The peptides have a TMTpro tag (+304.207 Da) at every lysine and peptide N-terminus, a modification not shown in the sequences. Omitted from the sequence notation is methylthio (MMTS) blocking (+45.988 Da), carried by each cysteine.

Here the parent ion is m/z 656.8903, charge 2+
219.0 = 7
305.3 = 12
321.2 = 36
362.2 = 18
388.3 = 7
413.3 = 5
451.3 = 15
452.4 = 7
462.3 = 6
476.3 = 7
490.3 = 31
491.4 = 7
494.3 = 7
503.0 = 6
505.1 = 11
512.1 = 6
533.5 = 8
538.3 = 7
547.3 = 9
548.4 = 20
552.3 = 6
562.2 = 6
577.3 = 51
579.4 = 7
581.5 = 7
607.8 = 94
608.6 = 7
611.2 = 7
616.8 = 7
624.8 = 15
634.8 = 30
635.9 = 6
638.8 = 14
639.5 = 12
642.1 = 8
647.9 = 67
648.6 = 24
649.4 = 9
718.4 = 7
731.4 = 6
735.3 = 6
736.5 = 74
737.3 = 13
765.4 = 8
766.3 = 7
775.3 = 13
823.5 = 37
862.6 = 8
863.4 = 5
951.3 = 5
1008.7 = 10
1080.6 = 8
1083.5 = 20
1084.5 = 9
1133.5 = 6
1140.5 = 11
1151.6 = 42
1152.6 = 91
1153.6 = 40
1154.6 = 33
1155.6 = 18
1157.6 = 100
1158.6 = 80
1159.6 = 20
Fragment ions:
- 736.5: y4
- 647.9: prec-H2O++
- 577.3: b3
- 823.5: y5
- 490.3: b2
- 362.2: b1
- 451.3: y1
- 737.3: y4 isotope
- 775.3: b5
- 639.5: y3
- 718.4: y4-H2O
- 538.3: y2
- 476.3: y6++
- 491.4: b2 isotope
- 462.3: a2
Suggested sequence: GQSPTSK (0.99)
Formula: C44[13C]14H99N11[15N]4O18; Calculated mass: 1311.7644 Da; Bonds covered: 6 of 6; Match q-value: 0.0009; Protein's organism: Homo sapiens; Observed mass: 1311.766 Da; Order not fixed by the main ion series: none

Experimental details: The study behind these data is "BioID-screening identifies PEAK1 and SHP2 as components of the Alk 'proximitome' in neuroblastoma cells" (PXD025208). Source organism: Homo sapiens. Experimental condition: strain: neuroblastoma cell line expressing inducible ALK-BirA*; material: cells; extract: streptavidin pull-down of biotinylated proteins. Proteins were subjected to digestion with trypsin. The measurements used Orbitrap Fusion Lumos as the mass spectrometer and CID for fragmentation. Fragment m/z values are accurate only to about 0.5.